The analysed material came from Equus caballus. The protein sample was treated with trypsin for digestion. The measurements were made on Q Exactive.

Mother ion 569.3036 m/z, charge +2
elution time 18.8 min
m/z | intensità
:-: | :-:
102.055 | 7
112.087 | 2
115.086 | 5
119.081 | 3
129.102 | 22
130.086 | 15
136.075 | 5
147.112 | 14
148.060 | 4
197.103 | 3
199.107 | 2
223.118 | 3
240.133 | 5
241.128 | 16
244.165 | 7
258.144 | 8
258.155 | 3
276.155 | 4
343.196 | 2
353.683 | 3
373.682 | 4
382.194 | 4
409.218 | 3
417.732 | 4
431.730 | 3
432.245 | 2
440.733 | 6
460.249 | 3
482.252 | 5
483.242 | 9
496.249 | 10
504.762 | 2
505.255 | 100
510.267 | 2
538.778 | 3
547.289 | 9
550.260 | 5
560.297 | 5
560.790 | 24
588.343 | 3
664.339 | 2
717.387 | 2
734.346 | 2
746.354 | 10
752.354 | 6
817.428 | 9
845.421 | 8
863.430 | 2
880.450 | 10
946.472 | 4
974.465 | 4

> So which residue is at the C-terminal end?
K (lysine).

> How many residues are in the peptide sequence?
The peptide is 9 residues long.

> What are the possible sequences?
* TRYERGVEK [firm, 99%]

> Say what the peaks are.
m/z 147.112: y1
m/z 276.155: y2
m/z 432.245: y4
m/z 588.343: y5
m/z 717.387: y6
m/z 880.450: y7
m/z 440.733: y7^2
m/z 258.155: b2
m/z 550.260: b4
m/z 353.683: b5^2
m/z 382.194: b6^2
m/z 431.730: b7^2
m/z 496.249: b8^2
m/z 129.102: y1-H2O
m/z 130.086: y1-NH3
m/z 258.144: y2-H2O
m/z 863.430: y7-NH3
m/z 510.267: y8-NH3^2
m/z 241.128: b2-NH3
m/z 746.354: b6-NH3
m/z 373.682: b6-NH3^2
m/z 845.421: b7-NH3
m/z 974.465: b8-NH3
m/z 560.297: prec-H2O^2
m/z 560.790: prec-NH3^2
m/z 102.055: E immonium
m/z 112.087: R-NH3 immonium
m/z 136.075: Y immonium

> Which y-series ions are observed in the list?
y1, y2, y4, y5, y6 and y7.